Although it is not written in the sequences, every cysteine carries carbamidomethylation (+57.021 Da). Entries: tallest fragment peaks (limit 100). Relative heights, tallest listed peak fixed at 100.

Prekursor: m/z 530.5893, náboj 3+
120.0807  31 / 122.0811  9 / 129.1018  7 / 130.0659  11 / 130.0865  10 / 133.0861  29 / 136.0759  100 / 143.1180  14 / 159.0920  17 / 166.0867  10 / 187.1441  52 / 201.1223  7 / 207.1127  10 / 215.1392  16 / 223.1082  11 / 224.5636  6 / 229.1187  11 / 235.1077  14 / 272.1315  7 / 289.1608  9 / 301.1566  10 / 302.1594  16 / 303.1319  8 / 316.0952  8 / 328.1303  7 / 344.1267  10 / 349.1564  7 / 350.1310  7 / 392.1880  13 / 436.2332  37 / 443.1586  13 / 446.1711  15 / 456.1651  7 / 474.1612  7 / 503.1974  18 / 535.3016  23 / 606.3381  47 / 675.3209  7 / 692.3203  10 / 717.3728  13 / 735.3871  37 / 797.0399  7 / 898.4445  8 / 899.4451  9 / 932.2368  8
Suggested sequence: TIAYNEYEAVFNR [99%]
Molecular formula: C72H104N18O23
Matched intensity: 58%
Cleavages seen: 7 of 12
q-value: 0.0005
Protein's organism: Aspergillus oryzae
Observed mass: 1588.746 Da
Peptide ends: one end was not made by the enzyme
Matched peaks:
mz,ion
120.0807,F immonium
136.0759,Y immonium
187.1441,a(2)
207.1127,internal AY-28
215.1392,b(2)
235.1077,internal AY
272.1315,y(2)-17
289.1608,y(2)
436.2332,y(3)
535.3016,y(4)
606.3381,y(5)
692.3203,b(6)
717.3728,y(6)-18
735.3871,y(6)
898.4445,y(7)
899.4451,y(7) isotope

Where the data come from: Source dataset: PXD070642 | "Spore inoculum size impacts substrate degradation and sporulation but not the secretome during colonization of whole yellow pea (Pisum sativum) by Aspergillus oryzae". Species in the dataset: Lathyrus oleraceus and Aspergillus oryzae RIB40. The study asks how spore inoculum size affects solid-state fermentation of whole yellow pea by Aspergillus oryzae, grown for 7 days. Aqueous extracts of colonized peas from different inoculum sizes were compared by secretome proteomics, alongside enzyme assays, colonization, biomass loss and sporulation. Conditions of this sample: material: aqueous extract of colonized pea; time: 7 days; medium: whole yellow pea (solid-state fermentation). The digestion used trypsin. Analysis was carried out on Orbitrap Exploris 480.